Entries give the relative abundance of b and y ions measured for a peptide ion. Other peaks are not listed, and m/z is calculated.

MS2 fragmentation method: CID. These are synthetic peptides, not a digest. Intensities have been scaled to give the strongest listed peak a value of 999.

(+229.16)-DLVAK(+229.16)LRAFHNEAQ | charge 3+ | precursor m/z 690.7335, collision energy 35
345.197	235	b1
458.281	59	b2
461.199	59	y4
493.326	59	b5 2+
543.278	176	y9 2+
549.868	118	b6 2+
557.350	235	b3
598.258	294	y5
627.919	470	b7 2+
628.387	235	b4
663.437	411	b8 2+
721.907	118	y10 2+
736.971	352	b9 2+
745.326	118	y6
757.425	118	y11 2+
805.501	587	b10 2+
806.960	294	y12 2+
816.363	59	y7
862.522	470	b11 2+
863.502	529	y13 2+
927.044	646	b12 2+
962.562	999	b13 2+
972.465	59	y8

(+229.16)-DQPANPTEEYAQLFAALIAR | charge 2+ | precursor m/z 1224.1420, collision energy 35
345.197	60	b1
359.240	10	y3
472.324	50	y4
473.256	310	b2
543.361	50	y5
570.308	70	b3
614.398	70	y6
641.346	150	b4
755.389	649	b5
761.467	110	y7
852.441	30	b6
874.551	120	y8
903.973	10	y16 2+
953.489	50	b7
988.018	40	y18 2+
1002.609	100	y9
1073.647	150	y10
1082.532	150	b8
1211.574	60	b9
1236.710	180	y11
1365.753	220	y12
1374.637	90	b10
1445.675	100	b11
1494.795	120	y13
1573.733	110	b12
1595.843	60	y14
1686.817	80	b13
1692.896	999	y15
1806.938	190	y16
1833.886	60	b14
1877.976	50	y17
1904.923	40	b15
1975.028	440	y18
1975.960	390	b16

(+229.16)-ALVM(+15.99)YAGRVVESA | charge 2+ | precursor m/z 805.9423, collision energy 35
301.207	235	b1
414.291	353	b2
513.360	411	b3
554.313	176	b8 2+
603.847	59	b9 2+
653.381	294	b10 2+
660.395	176	b4
717.389	999	y7
761.418	411	b12 2+
788.426	176	y8
823.459	118	b5
894.496	118	b6
951.517	294	b7
1098.525	176	y10
1197.593	118	y11
1310.677	118	y12

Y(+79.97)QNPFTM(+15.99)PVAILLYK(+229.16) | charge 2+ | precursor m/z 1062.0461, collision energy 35
372.096	70	b2
376.276	589	y1
486.138	60	b3
524.852	10	y7 2+
539.339	150	y2
573.378	50	y8 2+
583.191	60	b4
646.896	90	y9 2+
652.423	170	y3
697.420	80	y10 2+
730.260	150	b5
765.507	370	y4
770.954	130	y11 2+
819.481	649	y12 2+
831.307	130	b6
876.502	360	y13 2+
878.591	240	y5
940.531	200	y14 2+
949.628	440	y6
978.343	609	b7
1048.697	170	y7
1075.396	50	b8
1145.750	999	y8
1174.464	130	b9
1245.501	200	b10
1292.785	250	y9
1358.585	90	b11
1393.833	190	y10
1471.669	60	b12
1540.901	60	y11
1584.753	70	b13
1637.954	70	y12
1747.817	150	b14
1751.997	50	y13
1880.055	50	y14